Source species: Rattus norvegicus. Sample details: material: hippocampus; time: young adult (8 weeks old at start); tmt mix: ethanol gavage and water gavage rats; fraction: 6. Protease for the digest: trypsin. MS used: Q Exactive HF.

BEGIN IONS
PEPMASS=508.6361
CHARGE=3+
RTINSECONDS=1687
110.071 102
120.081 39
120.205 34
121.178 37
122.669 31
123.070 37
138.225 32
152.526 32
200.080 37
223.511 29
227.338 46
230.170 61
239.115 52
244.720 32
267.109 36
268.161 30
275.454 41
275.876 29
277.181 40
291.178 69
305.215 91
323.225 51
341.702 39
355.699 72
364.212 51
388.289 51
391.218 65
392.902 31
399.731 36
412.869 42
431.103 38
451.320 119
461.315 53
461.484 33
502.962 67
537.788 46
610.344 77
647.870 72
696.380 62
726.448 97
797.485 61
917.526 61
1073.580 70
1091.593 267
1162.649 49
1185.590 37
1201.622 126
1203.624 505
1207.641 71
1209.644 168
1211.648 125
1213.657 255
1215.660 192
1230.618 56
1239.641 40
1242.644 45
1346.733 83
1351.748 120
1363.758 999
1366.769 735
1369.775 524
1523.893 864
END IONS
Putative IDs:
#1 (+304.21)-RHEAFQK(+304.21) (0.90)
Modified residues: a TMTpro tag on the N-terminus and a TMTpro tag on K7 | Monoisotopic mass: 1522.8865 Da | Precursor mass error: -0.0 ppm | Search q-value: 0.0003 | Measured neutral mass: 1522.886 Da | Residues whose order the peaks leave open: H2-E3, F5-Q6
Peak annotations: 451.320 y1; 726.448 y3; 797.485 y4; 461.315 b1; 364.212 b3^2; 399.731 b4^2; 1073.580 b6; 291.178 b2-NH3^2; 355.699 b3-NH3^2; 391.218 b4-NH3^2; 502.962 precursor-NH3^3; 1523.893 precursor; 110.071 immonium H; 120.081 immonium F; 305.215 intact tag